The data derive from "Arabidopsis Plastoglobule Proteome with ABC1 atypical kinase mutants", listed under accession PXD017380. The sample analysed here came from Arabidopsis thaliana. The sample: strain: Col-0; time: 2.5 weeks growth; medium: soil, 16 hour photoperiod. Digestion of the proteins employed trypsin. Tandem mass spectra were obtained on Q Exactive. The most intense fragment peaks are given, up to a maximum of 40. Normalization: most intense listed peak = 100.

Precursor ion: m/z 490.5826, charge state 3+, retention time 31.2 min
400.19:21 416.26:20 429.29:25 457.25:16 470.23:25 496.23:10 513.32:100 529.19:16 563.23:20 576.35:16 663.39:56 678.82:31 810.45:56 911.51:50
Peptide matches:
1) IDGGSETFSFKPGK [strong]
Mods: none | Formula: C66H100N16O22 | Calculated mass: 1468.7198 Da | Share of listed intensity explained: 38% | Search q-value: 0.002 | Organism: Arabidopsis thaliana | Precursor neutral mass: 1468.726 Da | Peptide ends: one end was not made by the enzyme | Order not shown by the fragments: I1-E6, F10-K14
Marked peaks:
y7 810.45
y6 663.39
y8 911.51
y5 576.35